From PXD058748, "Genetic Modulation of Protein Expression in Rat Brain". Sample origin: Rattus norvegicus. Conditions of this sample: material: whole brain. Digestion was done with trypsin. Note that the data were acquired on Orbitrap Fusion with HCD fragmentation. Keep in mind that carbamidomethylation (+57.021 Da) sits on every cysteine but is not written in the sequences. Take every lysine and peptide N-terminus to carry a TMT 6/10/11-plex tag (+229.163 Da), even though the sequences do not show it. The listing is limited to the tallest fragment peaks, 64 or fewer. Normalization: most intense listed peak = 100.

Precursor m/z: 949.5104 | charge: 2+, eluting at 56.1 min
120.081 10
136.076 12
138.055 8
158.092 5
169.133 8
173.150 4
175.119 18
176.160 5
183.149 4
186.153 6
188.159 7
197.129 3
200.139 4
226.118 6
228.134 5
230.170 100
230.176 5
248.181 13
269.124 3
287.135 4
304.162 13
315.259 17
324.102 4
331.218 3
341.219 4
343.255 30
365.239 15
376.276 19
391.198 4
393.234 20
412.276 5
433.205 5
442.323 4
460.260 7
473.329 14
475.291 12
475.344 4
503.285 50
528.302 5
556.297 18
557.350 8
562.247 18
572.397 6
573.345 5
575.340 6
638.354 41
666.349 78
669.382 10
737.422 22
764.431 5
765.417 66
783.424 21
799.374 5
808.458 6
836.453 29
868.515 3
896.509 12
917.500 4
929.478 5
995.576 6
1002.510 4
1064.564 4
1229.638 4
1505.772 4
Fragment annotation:
- 230.17: tag ion
- 765.42: b_4-H2O
- 783.42: b_4
- 393.23: b_1
- 562.25: y_4
- 175.12: y_1
- 556.30: b_2
- 365.24: a_1
- 304.16: y_2
- 896.51: b_5
- 136.08: imm Y
- 669.38: b_3
- 995.58: b_6
- 528.30: a_2
- 158.09: y_1-NH3
- 433.21: y_3
- 391.20: YLN internal
- 1002.51: y_8
- 1505.77: y_12
- 1229.64: y_10
- 287.14: y_2-NH3
- 341.22: LNL internal
- 868.52: a_5
Candidate peptides:
- YYLNLVLIDEEER, 0.99
Modifications: only the fixed ones
Calculated monoisotopic mass: 1897.0036 Da
Intensity explained: 43%
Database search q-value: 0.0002
Organism: Rattus norvegicus
Observed mass: 1897.006 Da